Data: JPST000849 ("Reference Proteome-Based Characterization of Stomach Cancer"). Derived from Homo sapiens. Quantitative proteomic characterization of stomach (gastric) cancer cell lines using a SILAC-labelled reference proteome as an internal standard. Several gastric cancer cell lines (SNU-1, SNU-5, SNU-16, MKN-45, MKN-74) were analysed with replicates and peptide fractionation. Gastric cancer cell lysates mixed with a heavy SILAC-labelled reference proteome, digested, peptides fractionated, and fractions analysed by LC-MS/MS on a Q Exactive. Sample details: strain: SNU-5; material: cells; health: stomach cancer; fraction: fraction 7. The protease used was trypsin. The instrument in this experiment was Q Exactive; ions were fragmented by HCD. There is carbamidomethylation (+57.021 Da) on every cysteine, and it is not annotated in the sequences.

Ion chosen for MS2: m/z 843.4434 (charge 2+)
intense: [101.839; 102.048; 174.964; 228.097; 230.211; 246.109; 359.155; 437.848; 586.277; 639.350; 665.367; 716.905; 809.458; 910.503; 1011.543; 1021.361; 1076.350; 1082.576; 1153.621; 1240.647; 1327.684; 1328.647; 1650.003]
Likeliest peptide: SASLSSAATTGLTTQQR[+6.0201]
Probability correct: 99%
PTMs: a heavy SILAC label on R17
Chemical formula: C61[13C]6H118N22O28
Calculated mass: 1684.8687 Da
Backbone bonds with an ion: 9 of 16
Protein match: Dual E2 ubiquitin-conjugating enzyme/E3 ubiquitin-protein ligase BIRC6 (BIRC6, Q9NR09)
Species: Homo sapiens
Ions assigned: y5 at 639.350, y7 at 809.458, y8 at 910.503, y9 at 1011.543, y10 at 1082.576, y11 at 1153.621, y12 at 1240.647, y13 at 1327.684, b3 at 246.109, b3-H2O at 228.097, b7-H2O at 586.277